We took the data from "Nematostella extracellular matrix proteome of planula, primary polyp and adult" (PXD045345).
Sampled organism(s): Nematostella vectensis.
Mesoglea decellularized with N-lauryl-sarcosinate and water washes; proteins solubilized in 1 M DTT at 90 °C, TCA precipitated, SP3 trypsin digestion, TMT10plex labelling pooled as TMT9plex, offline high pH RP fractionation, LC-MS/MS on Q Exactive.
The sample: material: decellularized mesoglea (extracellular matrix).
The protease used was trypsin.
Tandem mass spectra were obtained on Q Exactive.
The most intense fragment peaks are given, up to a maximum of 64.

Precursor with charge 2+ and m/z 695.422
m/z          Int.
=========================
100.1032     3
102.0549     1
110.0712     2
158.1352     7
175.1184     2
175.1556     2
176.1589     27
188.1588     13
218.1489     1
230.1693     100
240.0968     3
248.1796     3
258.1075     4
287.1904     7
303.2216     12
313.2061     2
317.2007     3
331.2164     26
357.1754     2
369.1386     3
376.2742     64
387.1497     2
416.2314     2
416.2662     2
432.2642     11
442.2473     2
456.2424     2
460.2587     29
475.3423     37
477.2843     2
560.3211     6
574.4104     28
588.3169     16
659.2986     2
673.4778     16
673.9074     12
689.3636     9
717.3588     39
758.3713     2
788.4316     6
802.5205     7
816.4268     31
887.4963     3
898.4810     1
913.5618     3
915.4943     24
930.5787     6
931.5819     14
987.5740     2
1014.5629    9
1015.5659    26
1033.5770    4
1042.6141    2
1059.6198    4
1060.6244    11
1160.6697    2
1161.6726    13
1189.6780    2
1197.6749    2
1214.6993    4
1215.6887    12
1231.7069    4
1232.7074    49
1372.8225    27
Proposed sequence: [TMT6plex]-TEQEVVVK[TMT6plex]
Reliability: 0.99
Modifications: a TMT 6/10/11-plex tag on the N-terminus and a TMT 6/10/11-plex tag on K8 | Calculated mass: 1388.8281 Da | Cleavages seen: 7 of 7 | Species: Nematostella vectensis | Precursor neutral mass: 1388.829 Da | Residues whose order the peaks leave open: none
Assignments:
102.0549: imm(E)
230.1693: cleaved tag
240.0968: internal EQ-H2O
258.1075: internal EQ
303.2216: a1
331.2164: b1
357.1754: internal QEV
369.1386: internal EQE-H2O
376.2742: y1
387.1497: internal EQE
432.2642: a2
442.2473: b2-H2O
456.2424: internal QEVV
460.2587: b2
475.3423: y2
560.3211: a3
574.4104: y3
588.3169: b3
673.4778: y4
689.3636: a4
717.3588: b4
788.4316: a5
802.5205: y5
816.4268: b5
887.4963: a6
915.4943: b6
930.5787: y6
1014.5629: b7
1059.6198: y7